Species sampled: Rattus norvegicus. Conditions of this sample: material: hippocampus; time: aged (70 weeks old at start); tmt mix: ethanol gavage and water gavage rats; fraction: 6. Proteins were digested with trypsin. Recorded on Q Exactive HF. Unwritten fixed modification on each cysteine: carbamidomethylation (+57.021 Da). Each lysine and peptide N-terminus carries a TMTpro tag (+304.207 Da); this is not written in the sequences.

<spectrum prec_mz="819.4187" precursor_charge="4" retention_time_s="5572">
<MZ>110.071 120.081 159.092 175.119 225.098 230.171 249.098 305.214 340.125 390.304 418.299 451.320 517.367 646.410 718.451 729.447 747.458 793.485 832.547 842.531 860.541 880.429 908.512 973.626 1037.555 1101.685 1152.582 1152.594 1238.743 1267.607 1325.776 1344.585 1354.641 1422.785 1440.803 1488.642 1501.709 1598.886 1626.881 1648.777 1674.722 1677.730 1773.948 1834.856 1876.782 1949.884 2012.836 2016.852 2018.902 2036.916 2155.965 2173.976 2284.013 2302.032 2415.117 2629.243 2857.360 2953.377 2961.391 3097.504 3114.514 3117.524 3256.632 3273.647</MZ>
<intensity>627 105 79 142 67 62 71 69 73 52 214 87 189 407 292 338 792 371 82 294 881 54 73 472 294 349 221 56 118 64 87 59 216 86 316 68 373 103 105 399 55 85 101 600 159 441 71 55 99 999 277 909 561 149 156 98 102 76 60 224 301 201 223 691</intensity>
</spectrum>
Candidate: IVETLIQHSDWFFSDDEDKGER, firm
Modifications: only the fixed ones
Calculated mass: 3273.6439 Da
Precursor mass error: +0.5 ppm
Share of listed intensity explained: 81%
Cleavages seen: 19 of 21
From protein: Rho GTPase activating protein 23 (Arhgap23, F1M2D4)
Protein positions: 1112-1133
Order not shown by the fragments: K19-E21
Peak assignments: 110.07 = immonium H | 120.08 = immonium F | 159.09 = immonium W | 175.12 = y1 | 225.10 = internal-HS | 305.21 = whole tag | 340.13 = internal-HSD | 390.30 = a1 | 418.30 = b1 | 517.37 = b2 | 646.41 = b3 | 729.45 = b4-H2O | 747.46 = b4 | 793.49 = y4 | 832.55 = a5 | 842.53 = b5-H2O | 860.54 = b5 | 908.51 = y5 | 973.63 = b6 | 1037.56 = y6 | 1101.69 = b7 | 1152.58 = y7 | 1238.74 = b8 | 1267.61 = y8 | 1325.78 = b9 | 1354.64 = y9 | 1422.79 = b10-H2O | 1440.80 = b10 | 1501.71 = y10 | 1598.89 = a11 | 1626.88 = b11 | 1648.78 = y11 | 1773.95 = b12 | 1834.86 = y12 | 1949.88 = y13 | 2018.90 = y14-H2O | 2036.92 = y14 | 2155.97 = y15-H2O | 2173.98 = y15 | 2284.01 = y16-H2O | 2302.03 = y16 | 2415.12 = y17 | 2629.24 = y19 | 2857.36 = y21